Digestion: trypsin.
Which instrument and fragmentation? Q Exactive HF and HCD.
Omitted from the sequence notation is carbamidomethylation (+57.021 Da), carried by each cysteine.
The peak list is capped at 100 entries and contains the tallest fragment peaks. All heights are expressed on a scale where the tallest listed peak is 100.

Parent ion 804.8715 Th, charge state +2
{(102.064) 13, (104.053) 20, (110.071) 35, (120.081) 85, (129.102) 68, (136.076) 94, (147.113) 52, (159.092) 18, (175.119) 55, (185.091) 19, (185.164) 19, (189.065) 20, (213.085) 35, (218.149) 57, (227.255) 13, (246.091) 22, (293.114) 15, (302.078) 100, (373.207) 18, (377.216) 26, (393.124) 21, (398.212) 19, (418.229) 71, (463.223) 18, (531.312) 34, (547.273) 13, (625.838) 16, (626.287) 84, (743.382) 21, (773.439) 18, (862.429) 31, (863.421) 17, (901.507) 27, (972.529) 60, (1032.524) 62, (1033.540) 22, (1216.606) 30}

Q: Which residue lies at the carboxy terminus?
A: Lysine [K].

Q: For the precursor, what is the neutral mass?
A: Subtract 1.00728 from the m/z and multiply the result by 2: 1607.728 Da.

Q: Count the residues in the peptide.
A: Length: 15 residues.

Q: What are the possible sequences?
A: GGMM(+15.99)DEAQEILAEAK (90%)

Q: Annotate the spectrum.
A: {"immonium M": 104.053, "y1-H2O": 129.102, "y1": 147.113, "y2": 218.149, "b3": 246.091, "b4": 393.124, "y4": 418.229, "y5": 531.312, "y7": 773.439, "y8": 901.507, "y9": 972.529, "y11": 1216.606}

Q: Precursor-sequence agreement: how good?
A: The error is +7.0 ppm relative to the theoretical m/z of 804.8658.

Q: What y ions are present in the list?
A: y1, y2, y4, y5, y7, y8, y9 and y11.